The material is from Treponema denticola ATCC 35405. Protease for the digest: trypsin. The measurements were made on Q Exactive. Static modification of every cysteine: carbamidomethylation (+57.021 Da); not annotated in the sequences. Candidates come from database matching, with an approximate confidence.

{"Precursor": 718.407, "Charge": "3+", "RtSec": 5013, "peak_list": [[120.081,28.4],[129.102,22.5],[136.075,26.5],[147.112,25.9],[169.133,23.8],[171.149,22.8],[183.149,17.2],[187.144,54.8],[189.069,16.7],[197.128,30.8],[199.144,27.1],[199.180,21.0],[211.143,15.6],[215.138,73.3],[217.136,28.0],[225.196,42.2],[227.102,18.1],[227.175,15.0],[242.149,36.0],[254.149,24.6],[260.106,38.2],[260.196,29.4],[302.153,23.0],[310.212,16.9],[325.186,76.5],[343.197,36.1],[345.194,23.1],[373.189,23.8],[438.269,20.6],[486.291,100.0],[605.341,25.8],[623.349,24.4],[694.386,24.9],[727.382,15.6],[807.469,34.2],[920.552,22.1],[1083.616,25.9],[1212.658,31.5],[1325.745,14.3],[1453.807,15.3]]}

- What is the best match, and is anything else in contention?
  1) AGITIIMGAIEYLLAHPEIK [firm, 99%]

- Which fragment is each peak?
  y1 147.112 | y2 260.196 | y4 486.291 | y5 623.349 | y6 694.386 | y7 807.469 | y8 920.552 | y9 1083.616 | y10 1212.658 | y11 1325.745 | y13 1453.807 | b3 242.149 | b4 343.197 | y1-18 129.102 | y5-18 605.341 | b4-18 325.186 | b5-18 438.269 | internal-IT-28 187.144 | internal-MG 189.069 | internal-IT-18 197.128 | internal-II-28 199.180 | internal-IT 215.138 | internal-PE 227.102 | internal-II 227.175 | internal-MGA 260.106 | internal-IMG 302.153 | internal-IMGA 373.189 | Imm-Y 136.075

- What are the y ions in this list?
  y1, y2, y4, y5, y6, y7, y8, y9, y10, y11 and y13.

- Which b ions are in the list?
  b3 and b4.